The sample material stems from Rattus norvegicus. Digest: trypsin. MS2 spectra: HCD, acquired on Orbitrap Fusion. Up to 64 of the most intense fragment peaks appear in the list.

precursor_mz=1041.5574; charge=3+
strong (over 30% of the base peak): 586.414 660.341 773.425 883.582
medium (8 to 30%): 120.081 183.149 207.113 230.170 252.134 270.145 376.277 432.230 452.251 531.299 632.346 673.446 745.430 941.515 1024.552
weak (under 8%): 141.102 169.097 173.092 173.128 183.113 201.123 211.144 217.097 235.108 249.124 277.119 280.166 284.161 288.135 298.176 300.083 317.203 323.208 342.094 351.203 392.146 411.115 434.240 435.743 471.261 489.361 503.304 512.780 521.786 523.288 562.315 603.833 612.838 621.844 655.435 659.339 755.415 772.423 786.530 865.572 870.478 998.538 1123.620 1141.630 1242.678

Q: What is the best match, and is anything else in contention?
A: {"[+229.1629]-SDVEIPATVTAFSFEDDSVPLSPLK[+229.1629]": "99%"}

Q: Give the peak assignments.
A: b5+ = 773.43, b4+ = 660.34, y3+ = 586.41, y6+ = 883.58, y1+ = 376.28, y4+ = 673.45, b2+ = 432.23, int. PAT-H2O = 252.13, whole tag = 230.17, b7+ = 941.52, a5+ = 745.43, imm. F = 120.08, b8-H2O+ = 1024.55, b3+ = 531.30, a4+ = 632.35, int. IP-CO = 183.15, int. PAT = 270.15, int. FS-CO = 207.11, int. PLS = 298.18, y2+ = 489.36, int. SVP = 284.16, int. IP = 211.14, int. FS = 235.11, int. PA = 169.10, y5+ = 786.53, int. FE = 277.12, b6+ = 870.48, int. FE-CO = 249.12, b9-H2O+ = 1123.62, b9+ = 1141.63, int. TV-CO = 173.13, int. PA-CO = 141.10, int. TV = 201.12, b5-H2O+ = 755.42, y6-H2O+ = 865.57, int. FED = 392.15, b10+ = 1242.68, a3+ = 503.30, y4-H2O+ = 655.44, int. TV-H2O = 183.11, int. PLS-H2O = 280.17, int. AT = 173.09, b1+ = 317.20, int. FS-H2O = 217.10

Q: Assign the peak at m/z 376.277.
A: Ion: y1+. m/z: 376.277. Corresponds to the last residue (K), charge 1+.

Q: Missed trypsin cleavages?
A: None present.

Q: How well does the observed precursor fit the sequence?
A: We calculate m/z 1041.5565, so the error is +0.9 ppm.

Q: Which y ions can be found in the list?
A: y1, y2, y3, y4, y5 and y6.